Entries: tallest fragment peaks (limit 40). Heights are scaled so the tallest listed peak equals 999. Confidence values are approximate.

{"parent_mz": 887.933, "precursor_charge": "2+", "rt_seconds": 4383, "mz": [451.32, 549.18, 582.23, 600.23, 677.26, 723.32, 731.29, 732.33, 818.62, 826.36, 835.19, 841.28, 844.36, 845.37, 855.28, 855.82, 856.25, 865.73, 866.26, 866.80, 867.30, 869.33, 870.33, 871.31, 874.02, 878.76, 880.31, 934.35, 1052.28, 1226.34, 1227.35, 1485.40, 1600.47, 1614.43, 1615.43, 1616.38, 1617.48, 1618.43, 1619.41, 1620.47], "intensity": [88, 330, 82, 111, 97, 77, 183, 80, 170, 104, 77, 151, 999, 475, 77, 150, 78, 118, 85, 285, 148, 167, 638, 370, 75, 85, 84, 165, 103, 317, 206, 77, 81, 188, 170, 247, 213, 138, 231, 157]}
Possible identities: {"(+304.21)-EDYESQSNPVFR": 0.90}
Molecular formula: C71[13C]7H116N18[15N]2O27 | Explained intensity: 17% | Backbone bonds with an ion: 3 of 11 | Organism: Homo sapiens
Fragment assignments:
- b2, 549.18
- y10, 1226.34
- y10+i, 1227.35
- y8, 934.35
- b4, 841.28
- precursor-18^2, 878.76
- b11, 1600.47

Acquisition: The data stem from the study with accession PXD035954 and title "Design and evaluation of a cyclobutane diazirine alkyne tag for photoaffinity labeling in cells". The analysed material came from Homo sapiens. Proteolysis: trypsin. Which instrument and fragmentation? Orbitrap Fusion Lumos and CID. The fragment scans are low resolution (about ±0.5 m/z).